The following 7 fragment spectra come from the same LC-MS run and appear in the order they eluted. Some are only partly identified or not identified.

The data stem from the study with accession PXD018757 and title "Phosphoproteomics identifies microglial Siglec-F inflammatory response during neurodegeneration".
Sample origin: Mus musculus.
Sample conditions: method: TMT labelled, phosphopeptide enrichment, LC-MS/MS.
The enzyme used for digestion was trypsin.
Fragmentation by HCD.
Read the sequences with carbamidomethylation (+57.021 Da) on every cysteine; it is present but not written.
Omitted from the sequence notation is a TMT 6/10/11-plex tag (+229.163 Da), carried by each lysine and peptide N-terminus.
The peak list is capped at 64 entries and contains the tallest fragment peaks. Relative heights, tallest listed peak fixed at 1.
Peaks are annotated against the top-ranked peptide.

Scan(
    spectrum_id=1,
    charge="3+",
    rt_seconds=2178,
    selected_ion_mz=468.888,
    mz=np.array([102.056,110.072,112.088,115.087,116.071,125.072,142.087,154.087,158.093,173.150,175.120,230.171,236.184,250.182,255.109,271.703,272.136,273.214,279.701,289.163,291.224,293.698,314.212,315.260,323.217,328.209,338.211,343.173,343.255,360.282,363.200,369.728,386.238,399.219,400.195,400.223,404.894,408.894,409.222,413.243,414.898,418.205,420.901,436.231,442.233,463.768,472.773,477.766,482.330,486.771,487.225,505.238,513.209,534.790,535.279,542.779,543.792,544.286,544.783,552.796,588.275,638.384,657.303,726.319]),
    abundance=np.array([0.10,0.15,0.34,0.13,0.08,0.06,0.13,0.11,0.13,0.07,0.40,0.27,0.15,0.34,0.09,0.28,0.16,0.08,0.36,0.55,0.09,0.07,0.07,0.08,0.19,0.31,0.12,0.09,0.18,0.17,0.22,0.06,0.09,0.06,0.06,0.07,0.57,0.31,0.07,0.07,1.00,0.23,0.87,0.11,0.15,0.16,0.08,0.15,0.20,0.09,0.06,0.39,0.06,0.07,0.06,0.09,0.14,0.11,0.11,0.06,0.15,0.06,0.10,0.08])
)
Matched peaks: 175.120: y1, 289.163: y2, 418.205: y3, 505.238: y4, 343.255: b1, 250.182: b2^2, 293.698: b3^2, 158.093: y1-17, 272.136: y2-17, 400.195: y3-18, 487.225: y4-18, 588.275: y5-64, 482.330: b2-17, 328.209: b4-98^2, 315.260: a1, 436.231: p-98^3, 102.056: Imm-E, 112.088: Imm-R-17, 230.171: whole tag
Top candidate: LRSS[+79.9663]M[+15.9949]SENR
Confidence: leaning
Also possible: LRS[+79.9663]SM[+15.9949]SENR [doubtful]
Species: Mus musculus

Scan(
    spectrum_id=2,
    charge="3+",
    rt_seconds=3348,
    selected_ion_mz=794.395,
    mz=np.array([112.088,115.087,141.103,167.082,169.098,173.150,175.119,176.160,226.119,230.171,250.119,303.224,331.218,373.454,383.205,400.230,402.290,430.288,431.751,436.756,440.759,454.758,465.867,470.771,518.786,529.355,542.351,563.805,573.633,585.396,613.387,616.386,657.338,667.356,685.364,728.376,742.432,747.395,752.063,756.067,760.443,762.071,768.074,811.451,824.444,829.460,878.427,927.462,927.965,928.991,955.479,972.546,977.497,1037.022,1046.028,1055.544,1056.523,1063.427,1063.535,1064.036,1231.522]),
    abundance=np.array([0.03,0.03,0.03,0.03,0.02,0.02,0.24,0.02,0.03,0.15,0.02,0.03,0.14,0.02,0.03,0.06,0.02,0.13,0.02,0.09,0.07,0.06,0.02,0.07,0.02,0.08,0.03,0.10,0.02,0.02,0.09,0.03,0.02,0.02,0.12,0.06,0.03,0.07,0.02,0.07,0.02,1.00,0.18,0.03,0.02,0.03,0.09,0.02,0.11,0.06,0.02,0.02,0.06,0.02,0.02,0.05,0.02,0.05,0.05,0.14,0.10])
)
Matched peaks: 175.119: y1, 400.230: y3, 685.364: y6, 470.771: y8^2, 563.805: y10^2, 331.218: b1, 430.288: b2, 529.355: b3, 616.386: b4, 760.443: b6, 383.205: y3-17, 667.356: y6-18, 824.444: y7-17, 927.462: y19-98^2, 742.432: b6-18, 829.460: b7-98, 303.224: a1, 402.290: a2, 112.088: Imm-R-17, 230.171: whole tag
Top candidate: TVVSSGS[+79.9663]AAGEGEVRPSTPQR
Confidence: fairly confident
Also possible: TVVSS[+79.9663]GSAAGEGEVRPSTPQR [doubtful]
Species: Mus musculus

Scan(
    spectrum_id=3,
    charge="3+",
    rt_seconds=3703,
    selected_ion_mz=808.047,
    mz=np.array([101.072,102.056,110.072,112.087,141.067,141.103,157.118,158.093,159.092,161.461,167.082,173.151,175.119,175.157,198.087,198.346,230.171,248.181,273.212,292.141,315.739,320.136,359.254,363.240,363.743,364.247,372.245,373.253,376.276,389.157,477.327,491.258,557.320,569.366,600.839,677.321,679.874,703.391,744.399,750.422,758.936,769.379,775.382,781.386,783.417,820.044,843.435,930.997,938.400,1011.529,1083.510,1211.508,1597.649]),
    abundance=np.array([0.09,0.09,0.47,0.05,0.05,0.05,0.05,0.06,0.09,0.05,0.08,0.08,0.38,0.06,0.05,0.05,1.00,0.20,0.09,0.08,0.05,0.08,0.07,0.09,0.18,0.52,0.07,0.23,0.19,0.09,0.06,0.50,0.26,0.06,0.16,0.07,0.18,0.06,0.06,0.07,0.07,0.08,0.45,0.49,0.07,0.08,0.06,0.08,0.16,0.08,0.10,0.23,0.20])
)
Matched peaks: 175.119: y1, 491.258: y5, 677.321: y7, 938.400: y9, 1211.508: y11, 1597.649: y15, 158.093: y1-17, 364.247: b3-98^2, 557.320: b7-98^2, 600.839: b8-98^2, 744.399: b10-98^2, 273.212: a1, 775.382: p-98^3, 112.087: Imm-R-17, 159.092: Imm-W, 230.171: whole tag
Top candidate: AKS[+79.9663]PSSDSWTCADASTGR
Confidence: fairly confident
Also possible: none in contention
Species: Mus musculus

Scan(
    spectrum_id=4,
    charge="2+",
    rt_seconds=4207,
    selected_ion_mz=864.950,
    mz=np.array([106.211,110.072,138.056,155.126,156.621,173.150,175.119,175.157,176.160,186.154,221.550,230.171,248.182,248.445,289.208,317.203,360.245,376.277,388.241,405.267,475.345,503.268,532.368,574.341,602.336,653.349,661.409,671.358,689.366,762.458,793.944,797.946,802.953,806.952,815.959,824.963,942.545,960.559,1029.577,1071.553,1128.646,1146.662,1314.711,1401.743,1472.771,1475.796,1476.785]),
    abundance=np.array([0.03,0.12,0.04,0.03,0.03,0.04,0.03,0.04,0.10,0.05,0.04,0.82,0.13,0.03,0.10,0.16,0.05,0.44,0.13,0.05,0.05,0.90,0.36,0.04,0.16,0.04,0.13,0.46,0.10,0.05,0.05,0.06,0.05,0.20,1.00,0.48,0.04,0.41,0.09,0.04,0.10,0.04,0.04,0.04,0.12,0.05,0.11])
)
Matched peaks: 376.277: y1, 475.345: y2, 532.368: y3, 661.409: y4, 762.458: y5, 960.559: y7, 317.203: b1, 388.241: b2, 503.268: b3, 602.336: b4, 942.545: y7-18, 1029.577: y8-98, 1128.646: y9-98, 1314.711: y11-98, 671.358: b5-98, 289.208: a1, 360.245: a2, 574.341: a4, 815.959: p-98^2, 230.171: whole tag
Top candidate: SADVS[+79.9663]PTTEGVK
Confidence: confident
Also possible: none in contention

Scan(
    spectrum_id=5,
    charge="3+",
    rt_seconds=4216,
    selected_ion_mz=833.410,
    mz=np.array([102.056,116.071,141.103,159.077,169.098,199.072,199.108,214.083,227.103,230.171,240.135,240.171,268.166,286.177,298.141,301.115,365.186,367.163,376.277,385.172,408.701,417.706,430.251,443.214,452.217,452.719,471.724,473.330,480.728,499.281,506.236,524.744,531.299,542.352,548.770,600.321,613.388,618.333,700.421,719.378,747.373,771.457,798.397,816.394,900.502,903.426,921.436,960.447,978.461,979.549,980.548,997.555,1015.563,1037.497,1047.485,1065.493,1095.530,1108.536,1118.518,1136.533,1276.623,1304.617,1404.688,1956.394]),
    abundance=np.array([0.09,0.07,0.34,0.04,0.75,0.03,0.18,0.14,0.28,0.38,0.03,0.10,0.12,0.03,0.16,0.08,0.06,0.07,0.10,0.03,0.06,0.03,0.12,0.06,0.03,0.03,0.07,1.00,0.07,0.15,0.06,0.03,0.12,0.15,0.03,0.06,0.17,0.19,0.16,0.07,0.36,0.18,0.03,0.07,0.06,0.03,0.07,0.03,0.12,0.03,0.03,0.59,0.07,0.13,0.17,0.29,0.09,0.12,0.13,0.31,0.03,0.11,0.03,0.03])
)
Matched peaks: 376.277: y1, 473.330: y2, 798.397: y5, 1095.530: y8, 430.251: b2, 531.299: b3, 618.333: b4, 747.373: b5, 921.436: b7, 978.461: b8, 1065.493: b9, 1136.533: b10, 1304.617: b12, 542.352: y3-98, 613.388: y4-98, 700.421: y5-98, 771.457: y6-98, 900.502: y7-98, 997.555: y8-98, 499.281: y8-98^2, 600.321: b4-18, 816.394: b6-18, 903.426: b7-18, 960.447: b8-18, 1047.485: b9-18, 1118.518: b10-18, 719.378: a5, 1037.497: a9, 1108.536: a10, 1276.623: a12, 141.103: AP-28 internal, 159.077: SA internal, 169.098: AP internal, 199.108: PE-28 internal, 227.103: PE internal, 240.135: APA internal, 268.166: PAV internal, 298.141: PEA internal, 385.172: PEAS internal, 102.056: Imm-E, 230.171: whole tag
Top candidate: AETSESSGSAPAVPEASAS[+79.9663]PK
Confidence: confident
Also possible: none in contention
Species: Mus musculus

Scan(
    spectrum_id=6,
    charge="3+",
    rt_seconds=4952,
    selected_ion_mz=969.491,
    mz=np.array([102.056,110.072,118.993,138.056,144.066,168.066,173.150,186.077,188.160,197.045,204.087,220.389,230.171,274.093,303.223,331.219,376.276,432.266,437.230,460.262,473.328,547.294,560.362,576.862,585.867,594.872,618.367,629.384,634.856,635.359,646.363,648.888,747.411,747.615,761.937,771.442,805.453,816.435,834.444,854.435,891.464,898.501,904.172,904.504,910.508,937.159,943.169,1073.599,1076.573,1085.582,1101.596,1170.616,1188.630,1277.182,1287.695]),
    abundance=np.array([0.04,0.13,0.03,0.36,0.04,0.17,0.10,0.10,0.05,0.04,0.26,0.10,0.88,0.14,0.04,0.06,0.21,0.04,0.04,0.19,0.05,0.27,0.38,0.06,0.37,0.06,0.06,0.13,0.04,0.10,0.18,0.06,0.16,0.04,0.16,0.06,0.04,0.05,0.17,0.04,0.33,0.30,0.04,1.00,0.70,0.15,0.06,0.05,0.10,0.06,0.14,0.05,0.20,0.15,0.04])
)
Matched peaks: 376.276: y1, 560.362: y3, 634.856: y7^2, 331.219: b1, 460.262: b2, 547.294: b3, 646.363: b4, 747.411: b5, 834.444: b6, 891.464: b7, 1101.596: b9, 1188.630: b10, 629.384: y4-98, 585.867: y7-98^2, 854.435: y12-98^2, 816.435: b6-18, 1170.616: b10-18, 303.223: a1, 432.266: a2, 618.367: a4, 102.056: Imm-E, 230.171: whole tag
Top candidate: TESVTSGPLSPEGS[+79.9663]PSKS[+79.9663]PSK
Confidence: fairly confident
Also possible: none in contention
Species: Mus musculus

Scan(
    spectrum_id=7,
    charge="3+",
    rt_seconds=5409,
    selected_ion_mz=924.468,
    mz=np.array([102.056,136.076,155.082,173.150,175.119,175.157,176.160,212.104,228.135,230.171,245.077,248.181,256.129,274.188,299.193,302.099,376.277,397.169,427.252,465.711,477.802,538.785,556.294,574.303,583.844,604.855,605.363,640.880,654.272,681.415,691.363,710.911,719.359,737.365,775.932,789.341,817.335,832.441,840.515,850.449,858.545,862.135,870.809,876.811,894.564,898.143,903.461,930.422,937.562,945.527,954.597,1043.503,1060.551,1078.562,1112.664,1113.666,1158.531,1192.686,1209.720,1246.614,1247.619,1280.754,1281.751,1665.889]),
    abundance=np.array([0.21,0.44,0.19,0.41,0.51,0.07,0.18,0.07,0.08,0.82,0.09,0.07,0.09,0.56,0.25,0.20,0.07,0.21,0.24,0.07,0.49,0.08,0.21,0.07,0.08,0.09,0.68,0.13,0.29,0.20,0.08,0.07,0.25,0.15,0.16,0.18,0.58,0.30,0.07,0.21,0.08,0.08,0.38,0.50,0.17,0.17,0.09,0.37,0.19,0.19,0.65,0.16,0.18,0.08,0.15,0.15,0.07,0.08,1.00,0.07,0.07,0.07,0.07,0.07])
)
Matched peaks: 175.119: y1, 274.188: y2, 954.597: y6, 477.802: y6^2, 1112.664: y8, 1209.720: y9, 605.363: y9^2, 1280.754: y10, 640.880: y10^2, 397.169: b1, 654.272: b3, 817.335: b4, 930.422: b5, 1043.503: b6, 1158.531: b7, 840.515: y5-17, 937.562: y6-17, 1192.686: y9-17, 427.252: b2-98, 556.294: b3-98, 719.359: b4-98, 832.441: b5-98, 945.527: b6-98, 1060.551: b7-98, 1246.614: b9-98, 789.341: a4, 155.082: PG internal, 245.077: DE internal, 256.129: PGT internal, 302.099: DEG internal, 681.415: PPKE internal, 102.056: Imm-E, 136.076: Imm-Y, 230.171: whole tag, 1113.666: y8 iso1, 1247.619: b9-98 iso1, 1281.751: y10 iso1
Top candidate: S[+79.9663]QEYLLDEGM[+15.9949]APGTPPKEVR
Confidence: confident
Also possible: none in contention
Species: Mus musculus